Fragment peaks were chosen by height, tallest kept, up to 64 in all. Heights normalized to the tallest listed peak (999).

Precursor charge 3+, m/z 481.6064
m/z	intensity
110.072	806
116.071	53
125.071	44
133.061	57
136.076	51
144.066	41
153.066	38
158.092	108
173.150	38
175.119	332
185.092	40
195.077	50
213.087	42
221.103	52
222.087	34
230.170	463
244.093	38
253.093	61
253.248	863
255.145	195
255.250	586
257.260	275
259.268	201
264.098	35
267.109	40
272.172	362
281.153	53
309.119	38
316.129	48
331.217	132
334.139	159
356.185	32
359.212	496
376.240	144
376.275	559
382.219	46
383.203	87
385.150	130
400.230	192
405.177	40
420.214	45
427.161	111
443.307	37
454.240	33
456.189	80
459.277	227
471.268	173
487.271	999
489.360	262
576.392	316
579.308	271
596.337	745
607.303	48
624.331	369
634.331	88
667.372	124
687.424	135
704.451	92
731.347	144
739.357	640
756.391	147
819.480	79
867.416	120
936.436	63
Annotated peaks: y(1) +K[TMT6plex] (376.28), y(2) +L (489.36), y(3) +S (576.39), y(4) +Q (704.45), y(5) +D (819.48), b(1) +[TMT6plex]-E (359.21), b(2) +Q (487.27), b(3) +H (624.33), b(4) +D (739.36), b(5) +Q (867.42), y(4)-NH3 (687.42), b(3)-NH3 (607.30), b(6)-H2O (936.44), a(1) (331.22), a(2) (459.28), a(3) (596.34), int DQ (244.09), int HD (253.09), immonium H (110.07), tag ion (230.17)
Suggested sequence: [TMT6plex]-EQHDQSLK[TMT6plex] (confidence 0.99)
Mods: a TMT 6/10/11-plex tag on the N-terminus and a TMT 6/10/11-plex tag on K8
Formula: C56[13C]8H105N15[15N]2O20
Theoretical neutral mass: 1441.7931 Da
Error: +3.0 ppm
Cleavages seen: 7 of 7
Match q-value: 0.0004
Protein match: DUF7733 domain-containing protein (KIW84_065345, A0A9D5AA18)
Protein positions: 25-32
Organism: Pisum sativum
Neutral mass: 1441.797 Da
Order not shown by the fragments: none

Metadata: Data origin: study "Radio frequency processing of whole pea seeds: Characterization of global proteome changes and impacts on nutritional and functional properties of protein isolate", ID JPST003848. Species sampled: Lathyrus oleraceus subsp. oleraceus. The sample: material: seed protein isolate. enzyme=trypsin. The mass spectrometer was Q Exactive.